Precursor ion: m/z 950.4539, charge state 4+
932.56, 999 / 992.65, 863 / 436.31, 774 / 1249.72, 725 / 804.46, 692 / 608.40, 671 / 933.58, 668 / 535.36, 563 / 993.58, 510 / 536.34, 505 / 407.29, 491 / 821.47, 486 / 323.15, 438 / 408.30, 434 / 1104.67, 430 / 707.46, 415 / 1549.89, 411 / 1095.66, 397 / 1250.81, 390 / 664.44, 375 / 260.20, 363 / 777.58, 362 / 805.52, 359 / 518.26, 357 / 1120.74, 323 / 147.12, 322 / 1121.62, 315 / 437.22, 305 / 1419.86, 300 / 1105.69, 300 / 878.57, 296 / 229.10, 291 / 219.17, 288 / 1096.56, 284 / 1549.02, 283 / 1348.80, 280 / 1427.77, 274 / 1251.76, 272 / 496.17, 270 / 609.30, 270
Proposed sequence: ATPPQIVNGDQ[-17.0265]YC[+57.0215]GDYELFVEAVEQNTLQEFLK
Estimated probability: 35%
Alternatives: ATPPQIVN[-17.0265]GDQYC[+57.0215]GDYELFVEAVEQNTLQEFLK [25%]
Identified fragments for the first candidate:
147.12  y1
260.20  y2
407.29  y3
536.34  y4
664.44  y5
777.58  y6
992.65  y8
1120.74  y9
1249.72  y10
1348.80  y11
1419.86  y12
1549.02  y13
608.40  b6
707.46  b7
821.47  b8
1104.67  b11
1427.77  b13
804.46  b8-NH3
878.57  y7 or b9
609.30  b6 isotope
805.52  b8-NH3 isotope
1105.69  b11 isotope
1250.81  y10 isotope

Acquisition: Digestion protease: trypsin. Note that fragmentation was by HCD. Low-resolution MS/MS; allow 0.5 m/z on fragment masses.